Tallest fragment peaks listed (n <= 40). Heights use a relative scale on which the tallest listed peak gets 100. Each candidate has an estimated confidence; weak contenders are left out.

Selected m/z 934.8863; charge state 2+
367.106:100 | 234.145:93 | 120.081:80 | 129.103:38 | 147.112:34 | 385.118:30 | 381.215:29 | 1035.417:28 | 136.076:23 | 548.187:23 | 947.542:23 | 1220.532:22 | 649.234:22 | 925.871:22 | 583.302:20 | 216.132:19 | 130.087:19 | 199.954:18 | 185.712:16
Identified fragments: y1 +K (147.11); y2 +S (234.15); y3 +F (381.22); y5 +MA (583.30); y8 +YC(cam)E (1035.42); y10 +GK (1220.53); b4 (385.12); b5 +Y (548.19); b6 +T (649.23); y1-H2O (129.10); y1-NH3 (130.09); y2-H2O (216.13); b4-H2O (367.11); precursor-H2O²⁺ (925.87); imm. F (120.08); imm. Y (136.08)
Top hit: C(pyrocam)PSGYTGKYC(cam)EMAFSK
How sure: moderate, 70%

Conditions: The sample comes from Homo sapiens. Sample details: run type: fraction series; material: kidney cortex biopsy, pooled; fraction: gel slice 01. Digested with trypsin. Acquisition instrument: Q Exactive HF.